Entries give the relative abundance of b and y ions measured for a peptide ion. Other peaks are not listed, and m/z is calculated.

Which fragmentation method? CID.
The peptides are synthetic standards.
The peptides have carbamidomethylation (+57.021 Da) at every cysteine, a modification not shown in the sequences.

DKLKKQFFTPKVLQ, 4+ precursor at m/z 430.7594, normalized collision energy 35
(147.076, 7) y1
(179.110, 1) b3++
(243.158, 1) b4++
(244.129, 2) b2
(244.166, 2) y4++
(247.825, 1) b6+++
(260.160, 2) y2
(292.692, 10) y5++
(296.848, 1) b7+++
(307.205, 1) b5++
(343.216, 2) y6++
(345.871, 4) b8+++
(357.213, 2) b3
(359.229, 4) y3
(379.554, 55) b9+++
(412.576, 11) y10+++
(444.769, 1) b7++
(454.603, 2) b11+++
(455.275, 1) y11+++
(485.308, 1) b4
(487.324, 9) y4
(487.626, 9) b12+++
(490.284, 1) y8++
(535.668, 1) y13+++
(554.313, 1) y9++
(568.827, 100) b9++
(584.377, 25) y5
(613.403, 1) b5
(617.353, 2) b10++
(618.361, 1) y10++
(681.401, 5) b11++
(685.424, 1) y6
(730.935, 3) b12++
(738.951, 3) y12++
(741.462, 1) b6
(787.477, 3) b13++
(832.493, 1) y7
(1136.646, 1) b9

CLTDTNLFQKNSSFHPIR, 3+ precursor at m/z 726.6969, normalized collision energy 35
(261.661, 1) y4++
(274.122, 6) b2
(288.203, 1) y2
(335.195, 2) y5++
(375.170, 5) b3
(378.711, 1) y6++
(385.256, 10) y3
(422.227, 2) y7++
(479.249, 3) y8++
(490.197, 4) b4
(522.315, 9) y4
(543.296, 5) y9++
(591.244, 4) b5
(607.325, 68) y10++
(611.300, 4) b10++
(668.322, 6) b11++
(669.383, 12) y5
(680.860, 7) y11++
(705.287, 10) b6
(711.838, 4) b12++
(737.402, 2) y12++
(756.415, 5) y6
(794.423, 6) y13++
(818.371, 3) b7
(828.888, 1) b14++
(843.447, 5) y7
(844.947, 22) y14++
(897.417, 9) b15++
(902.460, 17) y15++
(952.984, 100) y16++
(957.490, 6) y8
(965.440, 2) b8
(1009.526, 5) y17++
(1085.585, 2) y9
(1093.498, 1) b9
(1213.644, 1) y10
(1335.636, 1) b11

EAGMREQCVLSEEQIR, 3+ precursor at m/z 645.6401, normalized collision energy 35
(201.087, 2) b2
(258.108, 4) b3
(273.129, 2) b5++
(273.156, 2) y4++
(288.203, 8) y2
(381.193, 11) y6++
(389.149, 4) b4
(416.262, 11) y3
(437.735, 17) y7++
(481.695, 14) b8++
(487.269, 9) y8++
(531.229, 48) b9++
(545.250, 37) b5
(545.304, 37) y4
(567.285, 23) y9++
(587.771, 59) b10++
(631.287, 38) b11++
(631.314, 38) y10++
(674.293, 33) b6
(674.347, 33) y5
(695.808, 4) b12++
(695.835, 4) y11++
(760.329, 13) b13++
(761.379, 100) y6
(773.886, 13) y12++
(802.351, 6) b7
(824.359, 20) b14++
(839.406, 4) y13++
(867.917, 12) y14++
(874.463, 59) y7
(880.901, 27) b15++
(903.435, 15) y15++
(962.382, 38) b8
(973.531, 9) y8
(1061.450, 7) b9
(1133.562, 4) y9
(1174.534, 3) b10

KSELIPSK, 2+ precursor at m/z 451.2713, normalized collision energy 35
(147.113, 6) y1
(216.134, 7) b2
(234.145, 5) y2
(279.186, 1) y5++
(286.176, 1) b5++
(331.198, 64) y3
(334.703, 1) b6++
(343.708, 1) y6++
(345.177, 2) b3
(378.219, 1) b7++
(387.224, 1) y7++
(444.282, 11) y4
(458.261, 2) b4
(557.366, 11) y5
(571.345, 37) b5
(668.398, 6) b6
(686.408, 21) y6
(755.430, 22) b7
(773.440, 100) y7

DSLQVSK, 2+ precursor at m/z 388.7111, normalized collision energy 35
(147.113, 13) y1
(203.066, 37) b2
(231.140, 1) y4++
(234.145, 40) y2
(287.682, 6) y5++
(316.150, 11) b3
(331.198, 6) y6++
(333.213, 41) y3
(444.209, 13) b4
(461.272, 72) y4
(543.277, 16) b5
(574.356, 100) y5
(630.309, 14) b6
(661.388, 2) y6

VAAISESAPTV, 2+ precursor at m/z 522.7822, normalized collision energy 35
(171.113, 10) b2
(219.134, 83) y2
(242.150, 17) b3
(316.187, 94) y3
(355.234, 26) b4
(387.224, 24) y4
(442.266, 15) b5
(474.256, 46) y5
(571.309, 34) b6
(603.298, 14) y6
(658.341, 24) b7
(690.330, 50) y7
(729.378, 100) b8
(803.415, 11) y8
(826.430, 5) b9
(874.452, 3) y9
(927.478, 40) b10
(945.489, 1) y10

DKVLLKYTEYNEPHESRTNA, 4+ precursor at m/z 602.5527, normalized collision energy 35
(172.102, 1) b3++
(204.098, 1) y2
(231.127, 1) y4++
(233.158, 1) b6+++
(244.129, 5) b2
(272.132, 1) y7+++
(285.186, 1) b5++
(287.513, 1) b7+++
(304.483, 1) y8+++
(305.146, 1) y3
(321.195, 1) b8+++
(339.164, 1) y6++
(343.198, 5) b3
(347.497, 1) y9+++
(349.234, 1) b6++
(364.210, 1) b9+++
(385.511, 1) y10+++
(407.694, 10) y7++
(418.564, 1) b10+++
(430.766, 2) b7++
(456.220, 86) y8++
(456.282, 86) b4
(456.578, 86) b11+++
(461.247, 1) y4
(481.289, 1) b8++
(482.880, 1) y12+++
(499.593, 1) b12+++
(516.562, 2) y13+++
(520.741, 2) y9++
(545.811, 6) b9++
(548.279, 7) y5
(569.366, 21) b5
(570.917, 13) y14+++
(577.630, 7) b14+++
(577.763, 7) y10++
(613.615, 10) y15+++
(620.644, 1) b15+++
(627.342, 1) b10++
(649.655, 1) b16+++
(651.310, 13) y16+++
(659.295, 17) y11++
(677.321, 12) y6
(689.004, 47) y17+++
(697.461, 4) b6
(701.688, 1) b17+++
(722.027, 100) y18+++
(723.816, 17) y12++
(735.371, 4) b18+++
(748.885, 27) b12++
(764.725, 1) y19+++
(773.385, 1) b19+++
(774.340, 21) y13++
(797.412, 1) b13++
(814.380, 2) y7
(855.871, 21) y14++
(860.524, 1) b7
(911.433, 8) y8
(919.919, 5) y15++
(930.462, 1) b15++
(961.572, 1) b8
(976.461, 2) y16++
(1040.476, 2) y9
(1090.614, 1) b9
(1102.553, 1) b18++
(1154.518, 1) y10
(1253.678, 1) b10
(1317.582, 1) y11
(1446.624, 1) y12
(1547.672, 1) y13
(1710.735, 1) y14

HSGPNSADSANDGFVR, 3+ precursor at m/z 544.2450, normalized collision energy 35
(175.119, 10) y1
(190.090, 1) b4++
(211.132, 1) y3++
(225.098, 2) b2
(239.642, 1) y4++
(274.187, 24) y2
(282.120, 14) b3
(290.627, 1) b6++
(297.156, 1) y5++
(379.172, 1) b4
(421.256, 11) y3
(433.212, 1) y8++
(478.277, 38) y4
(493.215, 11) b5
(526.244, 11) y10++
(569.760, 2) y11++
(577.229, 19) b12++
(580.247, 18) b6
(593.304, 32) y5
(605.740, 8) b13++
(626.781, 1) y12++
(651.284, 21) b7
(675.308, 1) y13++
(679.274, 21) b14++
(703.818, 1) y14++
(707.347, 100) y6
(728.808, 26) b15++
(747.334, 1) y15++
(766.311, 17) b8
(778.384, 17) y7
(853.344, 7) b9
(865.416, 12) y8
(924.381, 7) b10
(980.443, 23) y9
(1038.424, 1) b11
(1051.480, 1) y10
(1138.512, 1) y11
(1210.472, 1) b13
(1357.540, 1) b14

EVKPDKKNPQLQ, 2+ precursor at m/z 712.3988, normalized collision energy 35
(229.118, 1) b2
(260.160, 3) y2
(357.213, 4) b3
(388.219, 2) y3
(413.245, 2) b7++
(428.256, 1) y7++
(454.266, 2) b4
(470.267, 3) b8++
(485.272, 37) y4
(534.296, 13) y9++
(569.293, 14) b5
(582.822, 9) b10++
(598.343, 54) y10++
(599.315, 9) y5
(639.364, 58) b11++
(647.878, 51) y11++
(697.388, 2) b6
(727.410, 10) y6
(825.483, 12) b7
(855.505, 37) y7
(939.526, 8) b8
(970.532, 3) y8
(1067.584, 100) y9
(1164.637, 4) b10
(1195.679, 3) y10